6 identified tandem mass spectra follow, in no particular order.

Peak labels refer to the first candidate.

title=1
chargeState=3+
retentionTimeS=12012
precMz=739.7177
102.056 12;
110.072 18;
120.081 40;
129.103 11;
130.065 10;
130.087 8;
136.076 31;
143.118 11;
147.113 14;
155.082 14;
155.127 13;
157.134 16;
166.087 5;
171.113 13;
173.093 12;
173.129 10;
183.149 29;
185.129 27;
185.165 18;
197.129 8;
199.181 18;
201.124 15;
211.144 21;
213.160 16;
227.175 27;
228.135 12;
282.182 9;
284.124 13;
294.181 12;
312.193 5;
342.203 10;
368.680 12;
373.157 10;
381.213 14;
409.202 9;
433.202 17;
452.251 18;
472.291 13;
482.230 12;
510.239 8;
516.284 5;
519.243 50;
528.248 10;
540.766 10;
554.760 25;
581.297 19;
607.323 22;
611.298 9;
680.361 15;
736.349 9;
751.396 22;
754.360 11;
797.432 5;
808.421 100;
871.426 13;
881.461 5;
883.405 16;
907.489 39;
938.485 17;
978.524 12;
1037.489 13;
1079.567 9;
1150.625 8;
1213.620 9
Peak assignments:
m/z 102.056: E immonium
m/z 120.081: F immonium
m/z 129.103: y(1)-H2O
m/z 130.087: y(1)-NH3
m/z 147.113: y(1)
m/z 228.135: int(AVG)
m/z 282.182: int(API)
m/z 294.181: y(2)
m/z 312.193: int(PIT)
m/z 381.213: y(3)
m/z 452.251: y(4)
m/z 581.297: y(5)
m/z 680.361: y(6)
m/z 751.396: y(7)
m/z 808.421: y(8)
m/z 907.489: y(9)
m/z 938.485: b(9)
m/z 978.524: y(10)
m/z 1079.567: y(11)
Likeliest peptide: [+42.0106]-LAPITSDPTEATAVGAVEASFK
Confidence in the match: almost certain, 99%
Other possibilities: none

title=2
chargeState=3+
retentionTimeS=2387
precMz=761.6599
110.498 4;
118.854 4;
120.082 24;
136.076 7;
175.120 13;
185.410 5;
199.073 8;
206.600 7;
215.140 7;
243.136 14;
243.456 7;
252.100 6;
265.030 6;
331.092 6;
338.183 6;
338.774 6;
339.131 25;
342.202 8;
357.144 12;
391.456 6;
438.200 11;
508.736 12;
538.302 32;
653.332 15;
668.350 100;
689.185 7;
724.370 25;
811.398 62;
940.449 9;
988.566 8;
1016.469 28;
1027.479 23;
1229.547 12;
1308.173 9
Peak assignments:
m/z 120.082: F immonium
m/z 136.076: Y immonium
m/z 175.120: y(1)
m/z 199.073: b(2)-H2O
m/z 338.183: y(2)
m/z 357.144: b(4)-H2O
m/z 538.302: y(4)
m/z 653.332: y(5)
m/z 724.370: y(6)
m/z 811.398: y(7)
m/z 940.449: y(8)
m/z 1027.479: y(9)
m/z 1229.547: y(11)
Likeliest peptide: [+42.0106]-SSASVSDSSGFSDSESADSLYR
Confidence in the match: highly likely, 90%
Other possibilities: none

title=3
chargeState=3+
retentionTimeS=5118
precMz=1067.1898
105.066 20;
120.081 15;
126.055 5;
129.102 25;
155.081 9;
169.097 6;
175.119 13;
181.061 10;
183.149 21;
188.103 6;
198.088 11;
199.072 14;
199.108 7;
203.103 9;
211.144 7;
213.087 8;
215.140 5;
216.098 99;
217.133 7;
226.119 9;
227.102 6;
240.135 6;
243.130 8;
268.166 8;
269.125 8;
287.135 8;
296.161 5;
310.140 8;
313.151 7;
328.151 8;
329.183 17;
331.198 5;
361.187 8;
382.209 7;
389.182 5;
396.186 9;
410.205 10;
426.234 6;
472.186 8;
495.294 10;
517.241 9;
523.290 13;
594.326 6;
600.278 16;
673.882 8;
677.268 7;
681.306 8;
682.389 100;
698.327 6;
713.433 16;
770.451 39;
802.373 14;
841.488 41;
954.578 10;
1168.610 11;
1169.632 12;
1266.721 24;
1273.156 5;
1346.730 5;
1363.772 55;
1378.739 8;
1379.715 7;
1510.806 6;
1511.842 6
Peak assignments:
m/z 120.081: F immonium
m/z 155.081: int(GP)
m/z 169.097: int(AP)
m/z 175.119: y(1)
m/z 183.149: int(PI-CO)
m/z 188.103: a(2)
m/z 198.088: b(2)-H2O
m/z 199.072: b(2)-NH3
m/z 199.108: int(PT)
m/z 211.144: int(PI)
m/z 216.098: b(2)
m/z 226.119: int(PAG)
m/z 240.135: int(APA)
m/z 268.166: int(GPI)
m/z 269.125: b(3)-H2O
m/z 287.135: b(3)
m/z 296.161: int(PPT)
m/z 313.151: int(PTN)
m/z 329.183: int(TNL)
m/z 382.209: int(NGPI)
m/z 389.182: int(PAGY)
m/z 410.205: int(PPTN)
m/z 426.234: int(PTNL)
m/z 517.241: int(PAGYQ)
m/z 523.290: int(PPTNL)
m/z 594.326: int(PPTNLA)
m/z 673.882: y(14)-NH3(2+)
m/z 677.268: int(PAGYQC[+57.0215])
m/z 682.389: y(14)(2+)
m/z 713.433: y(7)
m/z 770.451: y(8)
m/z 841.488: y(9)
m/z 954.578: y(10)
m/z 1266.721: y(13)
m/z 1346.730: y(14)-NH3
m/z 1363.772: y(14)
Likeliest peptide: NTAPAGYQC[+57.0215]PSC[+57.0215]NGPIFPPTNLAGPVASALR at M+1
Confidence in the match: highly likely, 85%
Other possibilities: none

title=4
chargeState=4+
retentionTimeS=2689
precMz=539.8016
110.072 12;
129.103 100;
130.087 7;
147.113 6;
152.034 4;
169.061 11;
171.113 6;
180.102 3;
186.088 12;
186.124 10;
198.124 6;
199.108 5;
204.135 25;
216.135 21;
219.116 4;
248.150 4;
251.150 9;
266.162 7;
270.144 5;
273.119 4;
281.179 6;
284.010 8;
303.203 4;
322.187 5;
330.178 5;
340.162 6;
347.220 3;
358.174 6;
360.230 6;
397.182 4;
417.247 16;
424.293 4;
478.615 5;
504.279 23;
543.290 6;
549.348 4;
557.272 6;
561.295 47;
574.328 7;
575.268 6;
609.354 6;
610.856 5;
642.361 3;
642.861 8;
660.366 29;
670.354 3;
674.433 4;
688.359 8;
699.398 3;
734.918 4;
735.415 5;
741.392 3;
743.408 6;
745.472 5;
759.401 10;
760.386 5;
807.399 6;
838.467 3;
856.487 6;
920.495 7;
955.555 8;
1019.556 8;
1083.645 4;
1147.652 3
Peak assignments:
m/z 110.072: H immonium
m/z 129.103: y(1)-H2O
m/z 130.087: y(1)-NH3
m/z 147.113: y(1)
m/z 186.088: int(GQ)
m/z 186.124: y(2)-H2O
m/z 198.124: b(2)-H2O
m/z 199.108: b(2)-NH3
m/z 204.135: y(2)
m/z 216.135: b(2)
m/z 251.150: int(LH)
m/z 266.162: int(HK)
m/z 273.119: int(GQS)
m/z 303.203: y(3)
m/z 322.187: int(ALH)
m/z 360.230: y(4)
m/z 417.247: y(5)
m/z 504.279: y(6)
m/z 543.290: y(7)-H2O
m/z 557.272: b(6)-H2O
m/z 561.295: y(7)
m/z 574.328: y(12)(2+)
m/z 610.856: y(13)-CH4SO(2+)
m/z 642.361: y(8)-H2O
m/z 642.861: y(13)(2+)
m/z 660.366: y(8)
m/z 670.354: b(7)-H2O
m/z 688.359: b(7)
m/z 699.398: y(14)(2+)
m/z 734.918: y(15)(2+)
m/z 735.415: y(15)(2+) 13C
m/z 741.392: b(8)-H2O
m/z 743.408: y(9)-CH4SO
m/z 759.401: b(8)
m/z 807.399: y(9)
m/z 856.487: y(10)-CH4SO
m/z 920.495: y(10)
m/z 955.555: y(11)-CH4SO
m/z 1019.556: y(11)
m/z 1147.652: y(12)
Likeliest peptide: SKGQSSLALHKVIM[+15.9949]VGSGGVGK
Confidence in the match: almost certain, 99%
Other possibilities: none

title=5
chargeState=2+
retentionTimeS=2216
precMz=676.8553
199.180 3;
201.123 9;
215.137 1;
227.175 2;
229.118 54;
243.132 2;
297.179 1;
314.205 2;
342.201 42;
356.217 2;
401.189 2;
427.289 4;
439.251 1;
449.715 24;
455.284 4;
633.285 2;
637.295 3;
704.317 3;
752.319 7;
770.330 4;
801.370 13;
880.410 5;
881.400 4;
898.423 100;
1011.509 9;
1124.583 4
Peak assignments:
m/z 199.180: int(IL-CO)
m/z 201.123: a(2)
m/z 215.137: int(EI-CO)
m/z 227.175: int(IL)
m/z 229.118: b(2)
m/z 243.132: int(EI)
m/z 314.205: a(3)
m/z 342.201: b(3)
m/z 356.217: int(EIL)
m/z 401.189: y(7)(2+)
m/z 427.289: a(4)
m/z 449.715: y(8)(2+)
m/z 455.284: b(4)
m/z 633.285: y(5)
m/z 637.295: int(PPANQE)
m/z 704.317: y(6)
m/z 801.370: y(7)
m/z 880.410: y(8)-H2O
m/z 881.400: y(8)-NH3
m/z 898.423: y(8)
m/z 1011.509: y(9)
m/z 1124.583: y(10)
Likeliest peptide: VEILPPANQEDK
Confidence in the match: almost certain, 99%
Other possibilities: none

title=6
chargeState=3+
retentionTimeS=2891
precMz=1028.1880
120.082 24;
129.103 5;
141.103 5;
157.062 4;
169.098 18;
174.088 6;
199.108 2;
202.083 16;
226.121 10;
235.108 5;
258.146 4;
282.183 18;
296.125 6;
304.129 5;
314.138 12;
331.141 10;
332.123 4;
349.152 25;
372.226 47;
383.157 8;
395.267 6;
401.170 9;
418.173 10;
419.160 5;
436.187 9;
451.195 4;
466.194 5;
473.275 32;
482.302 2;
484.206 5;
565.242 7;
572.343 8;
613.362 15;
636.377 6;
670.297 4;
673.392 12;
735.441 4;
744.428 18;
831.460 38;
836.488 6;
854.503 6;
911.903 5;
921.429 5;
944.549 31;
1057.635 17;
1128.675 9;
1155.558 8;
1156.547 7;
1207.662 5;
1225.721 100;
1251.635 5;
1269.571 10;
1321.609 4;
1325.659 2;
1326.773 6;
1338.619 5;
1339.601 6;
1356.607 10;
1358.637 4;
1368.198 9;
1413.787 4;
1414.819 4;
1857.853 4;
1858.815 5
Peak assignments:
m/z 120.082: F immonium
m/z 129.103: y(1)-H2O
m/z 141.103: int(PA-CO)
m/z 169.098: int(PA)
m/z 174.088: a(2)
m/z 199.108: int(PT)
m/z 202.083: b(2)
m/z 226.121: int(PQ)
m/z 235.108: int(SF)
m/z 258.146: y(2)-NH3
m/z 282.183: int(PAL)
m/z 296.125: int(PTD-H2O)
m/z 314.138: int(PTD)
m/z 331.141: b(3)-H2O
m/z 332.123: b(3)-NH3
m/z 349.152: b(3)
m/z 372.226: y(3)
m/z 395.267: int(PALL)
m/z 401.170: int(SPTD)
m/z 418.173: b(4)-H2O
m/z 419.160: b(4)-NH3
m/z 436.187: b(4)
m/z 473.275: y(4)
m/z 482.302: int(PALLS)
m/z 565.242: b(5)-H2O
m/z 572.343: y(5)
m/z 613.362: y(12)(2+)
m/z 670.297: b(6)
m/z 673.392: y(6)
m/z 744.428: y(7)
m/z 831.460: y(8)
m/z 944.549: y(9)
m/z 1057.635: y(10)
m/z 1128.675: y(11)
m/z 1225.721: y(12)
m/z 1269.571: b(11)
m/z 1326.773: y(13)
m/z 1338.619: b(12)-H2O
m/z 1339.601: b(12)-NH3
m/z 1356.607: b(12)
m/z 1413.787: y(14)
Likeliest peptide: NSFSFSDEKLNSPTDSTPALLSATVTPQK
Confidence in the match: almost certain, 99%
Other possibilities: none

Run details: Organism(s): Homo sapiens. The protease used was trypsin. The fragmentation method was HCD.